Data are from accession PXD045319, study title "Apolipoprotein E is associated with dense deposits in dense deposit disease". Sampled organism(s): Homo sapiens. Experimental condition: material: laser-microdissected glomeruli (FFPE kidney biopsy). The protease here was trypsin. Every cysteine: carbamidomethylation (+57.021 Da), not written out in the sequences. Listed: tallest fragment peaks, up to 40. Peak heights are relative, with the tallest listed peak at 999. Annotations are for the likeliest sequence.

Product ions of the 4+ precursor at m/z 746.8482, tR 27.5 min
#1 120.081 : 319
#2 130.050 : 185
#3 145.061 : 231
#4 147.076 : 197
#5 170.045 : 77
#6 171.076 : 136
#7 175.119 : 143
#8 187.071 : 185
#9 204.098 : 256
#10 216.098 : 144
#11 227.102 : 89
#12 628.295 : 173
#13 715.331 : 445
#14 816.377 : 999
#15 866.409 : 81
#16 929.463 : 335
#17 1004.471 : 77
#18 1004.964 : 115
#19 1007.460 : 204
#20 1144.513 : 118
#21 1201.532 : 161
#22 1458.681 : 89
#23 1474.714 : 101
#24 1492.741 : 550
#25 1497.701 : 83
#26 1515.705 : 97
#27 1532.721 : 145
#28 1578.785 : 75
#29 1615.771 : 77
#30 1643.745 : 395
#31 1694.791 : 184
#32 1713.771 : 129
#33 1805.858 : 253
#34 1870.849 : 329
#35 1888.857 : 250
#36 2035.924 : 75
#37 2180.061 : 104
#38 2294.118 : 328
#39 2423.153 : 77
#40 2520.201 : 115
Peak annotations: no assignments
Plausible peptides: not identified
Neutral mass: 2983.364 Da